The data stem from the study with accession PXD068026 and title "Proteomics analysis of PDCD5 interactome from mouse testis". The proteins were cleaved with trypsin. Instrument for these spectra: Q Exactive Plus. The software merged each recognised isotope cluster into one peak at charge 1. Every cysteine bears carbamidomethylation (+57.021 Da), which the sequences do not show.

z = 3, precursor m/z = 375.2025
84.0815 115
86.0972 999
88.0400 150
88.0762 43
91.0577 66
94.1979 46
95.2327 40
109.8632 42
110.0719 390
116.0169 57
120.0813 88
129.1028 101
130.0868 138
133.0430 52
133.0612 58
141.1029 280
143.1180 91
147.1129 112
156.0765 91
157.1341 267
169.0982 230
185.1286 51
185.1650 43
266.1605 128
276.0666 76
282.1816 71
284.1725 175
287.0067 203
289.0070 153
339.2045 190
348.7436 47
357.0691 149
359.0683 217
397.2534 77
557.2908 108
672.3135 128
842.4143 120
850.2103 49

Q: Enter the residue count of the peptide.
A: 10 residues long.

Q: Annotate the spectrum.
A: 84.0815 -> imm. K-NH3 | 86.0972 -> imm. L/I | 88.0400 -> imm. D | 110.0719 -> imm. H | 129.1028 -> y1-H2O | 130.0868 -> y1-NH3 | 133.0430 -> imm. C(cam) | 141.1029 -> a2 | 147.1129 -> y1 | 157.1341 -> int(AL-CO) | 169.0982 -> b2 | 185.1286 -> int(AL) | 266.1605 -> y2-H2O | 276.0666 -> int(DC) | 282.1816 -> b3 | 284.1725 -> y2 | 339.2045 -> b4 | 397.2534 -> y3 | 557.2908 -> y4 | 672.3135 -> y5 | 842.4143 -> y7

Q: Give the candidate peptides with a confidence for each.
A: {"PALGIDCLHK": "confident, 99%"}

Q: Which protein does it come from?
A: T-complex protein 1 subunit epsilon (Cct5, P80316), residues 487 to 496.

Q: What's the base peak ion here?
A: The peak at m/z 86.0972 is assigned to imm. L/I, which represents the immonium ion of leucine or isoleucine.

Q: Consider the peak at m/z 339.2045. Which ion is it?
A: The identity of the m/z 339.2045 peak is b4: the first 4 residues (PALG), charge 1+.